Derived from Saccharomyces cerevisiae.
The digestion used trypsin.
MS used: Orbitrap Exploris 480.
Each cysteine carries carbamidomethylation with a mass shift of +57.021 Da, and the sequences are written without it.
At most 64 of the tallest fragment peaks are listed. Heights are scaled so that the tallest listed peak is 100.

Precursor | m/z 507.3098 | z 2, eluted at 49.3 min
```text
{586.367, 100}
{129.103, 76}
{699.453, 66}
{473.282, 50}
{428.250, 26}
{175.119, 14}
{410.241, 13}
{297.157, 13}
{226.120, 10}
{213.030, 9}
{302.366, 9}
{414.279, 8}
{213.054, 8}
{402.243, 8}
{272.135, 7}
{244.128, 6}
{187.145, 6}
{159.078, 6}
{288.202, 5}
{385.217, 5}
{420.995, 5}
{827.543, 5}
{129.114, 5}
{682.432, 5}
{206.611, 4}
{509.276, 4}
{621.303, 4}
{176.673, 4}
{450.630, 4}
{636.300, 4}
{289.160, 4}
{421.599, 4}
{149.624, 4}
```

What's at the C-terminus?
It is arginine (R).

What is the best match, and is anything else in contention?
ADKLIALNR
Confidence: near certain, 99%

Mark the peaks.
y1 175.119, y2 289.160, y3 402.243, y4 473.282, y5 586.367, y6 699.453, y7 827.543, y7++ 414.279, b4 428.250, y2-NH3 272.135, y3-NH3 385.217, y6-NH3 682.432, b3-H2O 297.157, b4-H2O 410.241, a2 159.078, internal DK 244.128, Imm-R 129.114

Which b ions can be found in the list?
b4.

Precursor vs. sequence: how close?
Compared with the calculated m/z (507.3087), the error amounts to +2.1 ppm.

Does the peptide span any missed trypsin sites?
After K3; 1 in total.